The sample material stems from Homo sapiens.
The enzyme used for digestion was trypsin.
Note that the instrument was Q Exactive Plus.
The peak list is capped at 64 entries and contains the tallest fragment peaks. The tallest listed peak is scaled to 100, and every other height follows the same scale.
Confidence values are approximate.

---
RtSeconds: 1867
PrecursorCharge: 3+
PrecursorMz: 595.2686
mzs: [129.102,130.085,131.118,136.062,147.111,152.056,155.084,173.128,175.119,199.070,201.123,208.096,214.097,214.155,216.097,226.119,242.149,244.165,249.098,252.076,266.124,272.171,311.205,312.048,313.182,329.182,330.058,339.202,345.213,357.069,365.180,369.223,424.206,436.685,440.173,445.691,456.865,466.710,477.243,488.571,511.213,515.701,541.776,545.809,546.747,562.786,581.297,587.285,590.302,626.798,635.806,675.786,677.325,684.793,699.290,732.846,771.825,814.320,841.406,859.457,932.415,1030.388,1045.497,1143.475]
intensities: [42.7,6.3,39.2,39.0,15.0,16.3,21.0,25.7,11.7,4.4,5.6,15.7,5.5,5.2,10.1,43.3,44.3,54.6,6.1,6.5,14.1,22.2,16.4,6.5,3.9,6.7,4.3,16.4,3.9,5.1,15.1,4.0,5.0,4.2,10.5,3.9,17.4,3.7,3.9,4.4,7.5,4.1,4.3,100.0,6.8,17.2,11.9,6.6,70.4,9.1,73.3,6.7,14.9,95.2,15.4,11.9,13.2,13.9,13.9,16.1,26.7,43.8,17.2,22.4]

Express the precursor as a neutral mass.
With 1.00728 as the proton mass, (m/z − 1.00728) × 3 = 1782.784 Da.

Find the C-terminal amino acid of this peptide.
K, lysine.

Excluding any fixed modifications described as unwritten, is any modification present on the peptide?
Yes. Modification entry: carbamidomethylation on C13 and phosphorylation on S14.

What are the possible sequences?
IQSSPGALSEDKC[Carbamidomethyl]S[Phospho]PK, 0.99

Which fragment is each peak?
129.102  y1-H2O
130.085  y1-NH3
147.111  y1
214.155  a2
226.119  internal PGA
242.149  b2
244.165  y2
313.182  y3-H3PO4
329.182  b3
339.202  internal PGAL
466.710  y8-H3PO4++
515.701  y8++
587.285  y11-H3PO4++
635.806  y12-H3PO4++
675.786  y12-H2O++
684.793  y12++
699.290  y5
771.825  y14++
814.320  y6
932.415  y8-H3PO4
1030.388  y8
1045.497  y9-H3PO4
1143.475  y9

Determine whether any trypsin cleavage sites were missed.
1, namely after K12.